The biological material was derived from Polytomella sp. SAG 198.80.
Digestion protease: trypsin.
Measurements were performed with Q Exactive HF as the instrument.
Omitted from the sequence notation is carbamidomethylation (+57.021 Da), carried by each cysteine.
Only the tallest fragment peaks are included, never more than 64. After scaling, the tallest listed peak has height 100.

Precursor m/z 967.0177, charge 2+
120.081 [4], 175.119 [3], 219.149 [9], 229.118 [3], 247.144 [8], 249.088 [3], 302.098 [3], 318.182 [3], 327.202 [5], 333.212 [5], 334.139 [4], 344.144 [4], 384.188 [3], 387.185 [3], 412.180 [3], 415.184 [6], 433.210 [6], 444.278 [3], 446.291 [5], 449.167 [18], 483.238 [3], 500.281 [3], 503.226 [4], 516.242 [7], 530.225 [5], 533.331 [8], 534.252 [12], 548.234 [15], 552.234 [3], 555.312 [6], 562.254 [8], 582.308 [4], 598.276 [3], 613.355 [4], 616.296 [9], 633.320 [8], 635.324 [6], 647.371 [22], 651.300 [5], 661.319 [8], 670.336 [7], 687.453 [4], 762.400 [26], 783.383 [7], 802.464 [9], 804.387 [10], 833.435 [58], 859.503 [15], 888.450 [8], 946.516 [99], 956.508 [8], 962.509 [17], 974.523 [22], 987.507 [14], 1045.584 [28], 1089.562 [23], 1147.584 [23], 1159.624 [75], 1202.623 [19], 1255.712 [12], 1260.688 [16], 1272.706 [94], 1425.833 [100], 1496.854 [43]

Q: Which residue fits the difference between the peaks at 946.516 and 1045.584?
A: A residue mass of 99.068, that of valine (V), matches the observed gap of 99.068.

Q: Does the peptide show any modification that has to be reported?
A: Nope.

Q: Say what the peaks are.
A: [(946.516, "y9"), (1272.706, "y12"), (1159.624, "y11"), (833.435, "y8"), (1045.584, "y10"), (762.400, "y7"), (647.371, "y6"), (449.167, "int FADD"), (548.234, "b5"), (987.507, "b9"), (1255.712, "y12-NH3"), (219.149, "a2"), (247.144, "b2"), (888.450, "b8"), (533.331, "y5"), (661.319, "b6"), (633.320, "a6"), (433.210, "b4"), (415.184, "int ADDI"), (446.291, "y4"), (327.202, "int LNV"), (333.212, "y3"), (530.225, "b5-H2O"), (344.144, "int DDI"), (334.139, "int FAD"), (120.081, "imm(F)"), (302.098, "int ADD"), (318.182, "b3"), (229.118, "int DI")]

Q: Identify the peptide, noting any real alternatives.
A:
#1 VFADDILNVLADNSLSVK, probability 99%

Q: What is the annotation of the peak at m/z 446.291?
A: The ion y4 accounts for m/z 446.291: the last 4 residues (LSVK), charge 1+.

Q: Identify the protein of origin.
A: Uncharacterized protein (PPAR00522_LOCUS11504, A0A7S0V208, Polytomella parva), residues 70 to 87.